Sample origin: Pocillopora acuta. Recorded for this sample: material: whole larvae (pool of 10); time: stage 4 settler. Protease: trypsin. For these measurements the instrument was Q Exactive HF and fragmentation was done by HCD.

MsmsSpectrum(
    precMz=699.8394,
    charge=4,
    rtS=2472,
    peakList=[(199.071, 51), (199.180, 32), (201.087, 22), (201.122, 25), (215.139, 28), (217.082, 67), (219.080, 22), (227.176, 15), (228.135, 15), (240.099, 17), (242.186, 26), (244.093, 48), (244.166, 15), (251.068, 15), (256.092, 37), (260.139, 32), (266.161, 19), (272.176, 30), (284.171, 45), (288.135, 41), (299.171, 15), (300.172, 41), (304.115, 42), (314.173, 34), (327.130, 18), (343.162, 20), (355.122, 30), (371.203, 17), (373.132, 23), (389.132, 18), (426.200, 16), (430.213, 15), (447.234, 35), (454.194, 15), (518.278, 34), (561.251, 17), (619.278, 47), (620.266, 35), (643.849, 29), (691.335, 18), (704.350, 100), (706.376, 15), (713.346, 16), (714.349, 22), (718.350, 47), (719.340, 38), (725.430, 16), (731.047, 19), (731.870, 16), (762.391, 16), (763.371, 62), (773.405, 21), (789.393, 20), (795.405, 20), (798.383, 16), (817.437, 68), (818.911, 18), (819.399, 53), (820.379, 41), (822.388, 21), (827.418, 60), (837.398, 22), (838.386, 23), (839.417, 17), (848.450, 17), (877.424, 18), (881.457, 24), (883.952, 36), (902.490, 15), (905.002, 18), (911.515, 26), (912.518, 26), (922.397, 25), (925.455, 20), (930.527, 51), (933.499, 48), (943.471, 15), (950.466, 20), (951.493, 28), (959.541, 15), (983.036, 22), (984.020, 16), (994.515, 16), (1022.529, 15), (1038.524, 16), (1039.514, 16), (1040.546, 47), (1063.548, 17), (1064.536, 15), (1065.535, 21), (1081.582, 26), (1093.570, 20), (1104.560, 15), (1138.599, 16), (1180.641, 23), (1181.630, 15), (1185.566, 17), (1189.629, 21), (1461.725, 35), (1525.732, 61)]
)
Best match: DTGDAEQDVVIKPGM[Oxidation]MYLIWAYHK 50%; alternatively DTGDAEQDVVIKPGMM[Oxidation]YLIWAYHK 50%
Observed mass: 2795.328 Da
Assigned peaks under the best match: y2 at 284.171; y3 at 447.234; y4 at 518.278; y5 at 704.350; y6 at 817.437; y7 at 930.527; y8 at 1093.570; y12 at 1525.732; y12(2+) at 763.371; y13(2+) at 827.418; y14(2+) at 883.952; y15(2+) at 933.499; y16(2+) at 983.036; y17(2+) at 1040.546; y18(2+) at 1104.560; b2 at 217.082; b4 at 389.132; b14(2+) at 713.346; y2-H2O at 266.161; y3-NH3 at 430.213; y12-CH4SO at 1461.725; y13-NH3(2+) at 818.911; b2-H2O at 199.071; b3-H2O at 256.092; GDA internal at 244.093; DVV internal at 314.173; QDV internal at 343.162